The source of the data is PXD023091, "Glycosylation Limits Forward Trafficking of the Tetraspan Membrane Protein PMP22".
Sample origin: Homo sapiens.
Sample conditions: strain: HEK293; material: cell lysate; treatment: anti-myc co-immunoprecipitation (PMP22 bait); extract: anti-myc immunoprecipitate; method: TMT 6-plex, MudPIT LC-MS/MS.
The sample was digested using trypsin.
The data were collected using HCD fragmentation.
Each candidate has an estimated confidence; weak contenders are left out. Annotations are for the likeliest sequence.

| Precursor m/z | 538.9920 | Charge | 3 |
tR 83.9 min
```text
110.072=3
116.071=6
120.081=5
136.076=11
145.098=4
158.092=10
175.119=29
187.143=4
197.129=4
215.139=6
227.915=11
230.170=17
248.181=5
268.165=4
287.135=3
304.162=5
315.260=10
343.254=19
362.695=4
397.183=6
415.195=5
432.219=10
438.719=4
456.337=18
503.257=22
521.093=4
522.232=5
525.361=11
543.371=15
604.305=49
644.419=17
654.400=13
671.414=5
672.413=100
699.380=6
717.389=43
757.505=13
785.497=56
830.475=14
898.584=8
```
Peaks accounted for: 175.119 (y1) | 304.162 (y2) | 432.219 (y3) | 503.257 (y4) | 604.305 (y5) | 717.389 (y6) | 830.475 (y7) | 343.254 (b1) | 456.337 (b2) | 543.371 (b3) | 672.413 (b4) | 785.497 (b5) | 898.584 (b6) | 158.092 (y1-NH3) | 287.135 (y2-NH3) | 415.195 (y3-NH3) | 699.380 (y6-H2O) | 525.361 (b3-H2O) | 654.400 (b4-H2O) | 315.260 (a1) | 644.419 (a4) | 757.505 (a5) | 187.143 (int. LT-CO) | 197.129 (int. LT-H2O) | 215.139 (int. LT) | 230.170 (whole tag)
Sequences that fit:
1. [TMT6plex]-IISELILTAQER, probability 0.99
Elemental formula: C69[13C]4H128N17[15N]O22 | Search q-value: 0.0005 | Taxon: Homo sapiens | Precursor neutral mass: 1613.954 Da | Peptide ends: one end was not made by the enzyme | Order not shown by the fragments: none